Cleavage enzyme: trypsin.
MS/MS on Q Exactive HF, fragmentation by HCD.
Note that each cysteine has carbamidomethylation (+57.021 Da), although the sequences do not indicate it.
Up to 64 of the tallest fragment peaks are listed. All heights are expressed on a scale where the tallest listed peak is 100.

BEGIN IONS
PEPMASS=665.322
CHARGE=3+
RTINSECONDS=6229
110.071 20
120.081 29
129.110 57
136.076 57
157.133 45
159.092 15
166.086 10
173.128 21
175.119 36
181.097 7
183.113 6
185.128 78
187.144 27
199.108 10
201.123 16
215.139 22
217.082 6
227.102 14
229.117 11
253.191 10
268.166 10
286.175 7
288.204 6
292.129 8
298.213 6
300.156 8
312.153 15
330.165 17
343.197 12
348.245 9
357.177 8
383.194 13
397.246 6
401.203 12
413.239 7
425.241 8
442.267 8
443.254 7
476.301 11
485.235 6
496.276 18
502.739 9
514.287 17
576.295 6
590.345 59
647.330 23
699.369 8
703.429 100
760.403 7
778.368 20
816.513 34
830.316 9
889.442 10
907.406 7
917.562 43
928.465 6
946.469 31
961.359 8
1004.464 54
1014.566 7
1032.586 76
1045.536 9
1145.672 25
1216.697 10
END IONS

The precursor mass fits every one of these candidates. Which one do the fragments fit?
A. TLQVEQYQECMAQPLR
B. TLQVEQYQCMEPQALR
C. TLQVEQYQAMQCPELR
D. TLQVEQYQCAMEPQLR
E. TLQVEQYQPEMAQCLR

Answer: E, TLQVEQYQPEMAQCLR.

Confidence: firm, 99%
Peaks accounted for: 136.076 [immonium Y], 175.119 [y1], 187.144 [a2], 215.139 [b2], 288.204 [y2], 343.197 [b3], 357.177 [int(QVE)], 425.241 [b4-NH3], 442.267 [b4], 485.235 [int(QVEQ)], 502.739 [y8^2], 576.295 [y4], 647.330 [y5], 699.369 [b6], 778.368 [y6], 907.406 [y7], 1004.464 [y8]